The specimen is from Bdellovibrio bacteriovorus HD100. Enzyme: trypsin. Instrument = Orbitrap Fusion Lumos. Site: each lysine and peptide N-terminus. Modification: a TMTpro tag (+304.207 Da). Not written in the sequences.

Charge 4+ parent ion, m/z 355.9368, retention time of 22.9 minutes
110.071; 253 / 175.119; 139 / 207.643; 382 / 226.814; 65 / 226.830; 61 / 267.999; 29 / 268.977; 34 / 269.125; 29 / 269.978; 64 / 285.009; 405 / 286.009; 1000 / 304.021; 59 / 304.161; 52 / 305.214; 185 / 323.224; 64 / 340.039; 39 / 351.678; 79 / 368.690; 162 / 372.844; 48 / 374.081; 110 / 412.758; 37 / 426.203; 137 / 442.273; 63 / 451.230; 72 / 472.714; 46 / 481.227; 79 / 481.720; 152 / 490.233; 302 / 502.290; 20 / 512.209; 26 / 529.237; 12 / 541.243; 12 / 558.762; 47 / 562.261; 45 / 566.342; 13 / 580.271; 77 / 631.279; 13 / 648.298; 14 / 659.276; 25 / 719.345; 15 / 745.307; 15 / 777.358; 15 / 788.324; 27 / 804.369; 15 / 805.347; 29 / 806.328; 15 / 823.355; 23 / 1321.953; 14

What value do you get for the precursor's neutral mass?
The expression (m/z − 1.00728) × 4 evaluates to 1419.718 Da.

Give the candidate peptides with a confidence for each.
1. HQDREFER: near certain

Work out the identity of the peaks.
immonium H = 110.071 | y1 = 175.119 | y2 = 304.161 | cleaved tag = 305.214 | parent-NH3++++ = 351.678 | y5++ = 368.690 | y6++ = 426.203 | b1 = 442.273 | y3 = 451.230 | y7-H2O++ = 481.227 | y7-NH3++ = 481.720 | y7++ = 490.233 | internal-QDRE = 529.237 | y4-H2O = 562.261 | y4 = 580.271 | y5-NH3 = 719.345

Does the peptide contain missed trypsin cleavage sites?
Cleavage was missed after R4, for a total of 1.